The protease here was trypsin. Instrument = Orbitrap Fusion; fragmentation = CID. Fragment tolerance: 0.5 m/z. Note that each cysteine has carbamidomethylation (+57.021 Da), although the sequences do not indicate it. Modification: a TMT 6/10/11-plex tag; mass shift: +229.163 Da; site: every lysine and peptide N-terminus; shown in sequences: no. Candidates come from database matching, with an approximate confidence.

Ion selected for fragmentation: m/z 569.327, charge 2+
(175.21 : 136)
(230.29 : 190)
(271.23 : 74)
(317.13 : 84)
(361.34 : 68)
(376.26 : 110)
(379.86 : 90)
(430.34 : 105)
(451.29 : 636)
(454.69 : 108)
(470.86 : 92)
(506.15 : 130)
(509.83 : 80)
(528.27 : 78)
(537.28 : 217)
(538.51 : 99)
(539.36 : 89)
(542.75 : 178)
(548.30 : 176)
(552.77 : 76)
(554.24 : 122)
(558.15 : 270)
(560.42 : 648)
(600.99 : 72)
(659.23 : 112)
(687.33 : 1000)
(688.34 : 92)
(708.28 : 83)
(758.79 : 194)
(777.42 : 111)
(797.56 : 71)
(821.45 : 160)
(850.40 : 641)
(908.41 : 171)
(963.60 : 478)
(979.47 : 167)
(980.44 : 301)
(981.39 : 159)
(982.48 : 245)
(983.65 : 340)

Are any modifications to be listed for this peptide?
None.

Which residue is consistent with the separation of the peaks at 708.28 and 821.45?
Observed 113.17, residue mass 113.08, matched to leucine or isoleucine (L/I).

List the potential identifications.
- SLQEYLR, 99%

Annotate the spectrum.
b4 (687.33), precursor-18(2+) (560.42), b5 (850.40), y3 (451.29), b6 (963.60), b3 (558.15), y6 (821.45), y1 (175.21), b2 (430.34), b4 isotope (688.34), b1 (317.13), y5 (708.28), y2-17 (271.23)

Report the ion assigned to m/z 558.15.
m/z 558.15 is assigned as b3, that is, the first 3 residues (SLQ), charge 1+.

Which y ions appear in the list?
y1, y3, y5 and y6.